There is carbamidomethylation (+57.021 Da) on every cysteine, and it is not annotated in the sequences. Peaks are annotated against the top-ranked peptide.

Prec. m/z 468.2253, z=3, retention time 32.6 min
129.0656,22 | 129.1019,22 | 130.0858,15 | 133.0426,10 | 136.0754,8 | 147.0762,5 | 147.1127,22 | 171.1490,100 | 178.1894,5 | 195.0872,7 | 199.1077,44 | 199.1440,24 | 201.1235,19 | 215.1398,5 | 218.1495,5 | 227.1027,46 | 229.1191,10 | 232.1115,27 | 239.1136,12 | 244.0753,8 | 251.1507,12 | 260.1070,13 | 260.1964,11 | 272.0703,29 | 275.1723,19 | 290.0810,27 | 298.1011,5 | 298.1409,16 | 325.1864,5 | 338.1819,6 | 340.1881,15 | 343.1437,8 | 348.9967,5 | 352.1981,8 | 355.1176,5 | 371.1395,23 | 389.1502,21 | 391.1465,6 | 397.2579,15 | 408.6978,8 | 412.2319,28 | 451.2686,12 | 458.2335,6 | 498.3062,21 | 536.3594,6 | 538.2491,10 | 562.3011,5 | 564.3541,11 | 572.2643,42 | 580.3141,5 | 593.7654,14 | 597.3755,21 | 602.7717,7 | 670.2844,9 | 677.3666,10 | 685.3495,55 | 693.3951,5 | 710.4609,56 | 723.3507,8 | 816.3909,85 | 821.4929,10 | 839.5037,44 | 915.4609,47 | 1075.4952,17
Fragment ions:
- y1+, 147.1127
- y2+, 218.1495
- y3+, 275.1723
- y4+, 412.2319
- y5+, 572.2643
- y6+, 685.3495
- y7+, 816.3909
- y7++, 408.6978
- y8+, 915.4609
- y8++, 458.2335
- y9+, 1075.4952
- y9++, 538.2491
- y10++, 602.7717
- b2+, 199.1440
- y1-H2O+, 129.1019
- y1-NH3+, 130.0858
- y2-NH3+, 201.1235
- y10-H2O++, 593.7654
- a2+, 171.1490
- int(GA), 129.0656
- int(HG), 195.0872
- int(VE), 229.1191
- int(CV-CO), 232.1115
- int(CV), 260.1070
- int(EC-H2O), 272.0703
- int(EC), 290.0810
- int(CH), 298.1011
- int(CHG), 355.1176
- int(VEC-H2O), 371.1395
- int(VEC), 389.1502
- int(CVM), 391.1465
- imm. C(cam), 133.0426
Suggested sequence: VVECVMLCHGAK
Certainty: firm
Elemental formula: C58H99N17O17S3; Intensity explained: 62%; Backbone bonds with an ion: 10 of 11; Species: Homo sapiens

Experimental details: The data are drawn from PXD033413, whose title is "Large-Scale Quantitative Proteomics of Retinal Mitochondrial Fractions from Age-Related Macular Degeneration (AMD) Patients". The sample under study is from Homo sapiens. Sample details: material: retinal pigment epithelium, organelle-enriched fraction; clinical group: no AMD (Minnesota Grading System stage 1). Proteins were subjected to digestion with trypsin. The instrument in this experiment was Orbitrap Fusion Lumos.